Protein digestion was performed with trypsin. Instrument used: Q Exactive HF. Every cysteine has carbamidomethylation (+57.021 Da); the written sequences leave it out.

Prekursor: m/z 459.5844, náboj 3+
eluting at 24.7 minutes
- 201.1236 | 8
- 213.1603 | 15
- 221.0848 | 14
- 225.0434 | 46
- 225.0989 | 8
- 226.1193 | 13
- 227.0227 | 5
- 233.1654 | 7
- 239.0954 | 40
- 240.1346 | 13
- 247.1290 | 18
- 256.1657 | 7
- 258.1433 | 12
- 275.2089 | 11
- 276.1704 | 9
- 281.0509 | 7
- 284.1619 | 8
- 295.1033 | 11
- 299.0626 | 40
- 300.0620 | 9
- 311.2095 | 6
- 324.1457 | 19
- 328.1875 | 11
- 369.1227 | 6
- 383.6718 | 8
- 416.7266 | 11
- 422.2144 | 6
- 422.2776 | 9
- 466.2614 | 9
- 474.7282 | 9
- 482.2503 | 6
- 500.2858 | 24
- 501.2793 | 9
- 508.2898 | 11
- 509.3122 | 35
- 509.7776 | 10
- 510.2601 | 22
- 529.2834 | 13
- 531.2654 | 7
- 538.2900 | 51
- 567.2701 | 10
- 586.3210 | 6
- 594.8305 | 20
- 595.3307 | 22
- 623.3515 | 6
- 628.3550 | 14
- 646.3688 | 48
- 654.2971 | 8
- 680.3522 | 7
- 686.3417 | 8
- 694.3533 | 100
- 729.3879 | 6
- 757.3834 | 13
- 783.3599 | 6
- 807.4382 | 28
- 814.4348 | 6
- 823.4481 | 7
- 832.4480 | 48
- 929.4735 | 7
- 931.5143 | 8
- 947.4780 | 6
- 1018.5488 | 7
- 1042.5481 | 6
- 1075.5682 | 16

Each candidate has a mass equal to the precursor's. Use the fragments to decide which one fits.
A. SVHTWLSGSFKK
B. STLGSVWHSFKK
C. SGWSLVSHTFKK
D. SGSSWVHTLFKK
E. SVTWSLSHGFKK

Candidate B, STLGSVWHSFKK.

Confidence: 0.99
Assignments: 240.1346: LGS-H2O internal, 258.1433: LGS internal, 275.2089: y2+, 284.1619: b3-H2O+, 416.7266: y6++, 422.2776: y3+, 466.2614: y7++, 509.3122: y4+, 509.7776: y8++, 529.2834: y9-H2O++, 538.2900: y9++, 586.3210: y10-NH3++, 594.8305: y10++, 595.3307: y10++ isotope, 628.3550: y5-H2O+, 646.3688: y5+, 814.4348: y6-H2O+, 832.4480: y6+, 931.5143: y7+, 1018.5488: y8+, 1075.5682: y9+